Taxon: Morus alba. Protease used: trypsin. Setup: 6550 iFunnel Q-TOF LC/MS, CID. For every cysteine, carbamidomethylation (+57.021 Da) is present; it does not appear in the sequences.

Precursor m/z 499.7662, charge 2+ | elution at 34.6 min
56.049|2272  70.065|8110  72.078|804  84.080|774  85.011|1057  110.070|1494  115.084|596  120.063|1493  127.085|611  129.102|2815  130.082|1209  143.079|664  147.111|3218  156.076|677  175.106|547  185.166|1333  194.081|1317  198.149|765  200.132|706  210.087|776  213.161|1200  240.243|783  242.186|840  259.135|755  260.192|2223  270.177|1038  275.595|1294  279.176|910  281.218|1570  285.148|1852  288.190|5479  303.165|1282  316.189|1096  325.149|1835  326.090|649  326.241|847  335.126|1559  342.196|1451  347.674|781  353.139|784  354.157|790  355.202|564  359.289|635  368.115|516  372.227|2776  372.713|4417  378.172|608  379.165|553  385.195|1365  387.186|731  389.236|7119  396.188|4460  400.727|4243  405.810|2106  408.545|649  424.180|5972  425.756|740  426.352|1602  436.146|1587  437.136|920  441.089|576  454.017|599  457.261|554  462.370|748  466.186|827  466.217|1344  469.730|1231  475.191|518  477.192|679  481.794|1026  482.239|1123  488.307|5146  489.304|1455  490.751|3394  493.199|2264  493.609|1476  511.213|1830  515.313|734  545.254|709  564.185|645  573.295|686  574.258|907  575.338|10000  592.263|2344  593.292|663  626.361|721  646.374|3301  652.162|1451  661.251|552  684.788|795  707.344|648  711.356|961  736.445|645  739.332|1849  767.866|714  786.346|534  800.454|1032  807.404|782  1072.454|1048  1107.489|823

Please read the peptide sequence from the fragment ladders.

Precursor m/z 499.7662 at 2+ works out to 997.518 Da neutral mass.

y series (read from the C-terminus; start 19.018, water plus a proton):
y1 147.111: +128.093 = K
y2 260.192: +113.081 = L/I
y3 389.236: +129.044 = E
y4 488.307: +99.071 = V
y5 575.338: +87.031 = S
y6 646.374: +71.036 = A
y8 800.454: +154.080 = maybe G + P; order not shown
Whole peptide (MH+) minus the last y ion: 198.07 = residues left unassigned

Series: b; read from: N-terminus; start: a proton (1.007):
b 353.139: +352.132 = residues left unassigned
b 424.180: +71.041 = A
b 511.213: +87.033 = S
b 739.332: +228.119 = maybe D + L/I, or E + V; order not shown
How far from the last b ion to MH+ minus water? 241.18 = maybe K + L/I; order not shown

Putting the steps together: [198.07 Da][154.080 Da]ASVELK. This is not a full sequence. Each L may be isoleucine.

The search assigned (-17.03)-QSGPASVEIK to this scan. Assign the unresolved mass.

The gap of 198.07 is (-17.03)-QS, calculated 198.064.
The gap of 154.080 is GP, calculated 154.074.
Its calculated mass is 997.508 Da, and the precursor gives 997.518.

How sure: 90%
What each peak is: imm P (70.065), imm V (72.078), imm K-NH3 (84.080), y1-H2O (129.102), y1 (147.111), y2-H2O (242.186), y2 (260.192), a4 (325.149), b4 (353.139), internal ASVE (387.186), y3 (389.236), a5 (396.188), y8++ (400.727), b5 (424.180), y4 (488.307), p-H2O++ (490.751), b6-H2O (493.199), b6 (511.213), y5 (575.338), b7-H2O (592.263), y6 (646.374), b8 (739.332), y8 (800.454)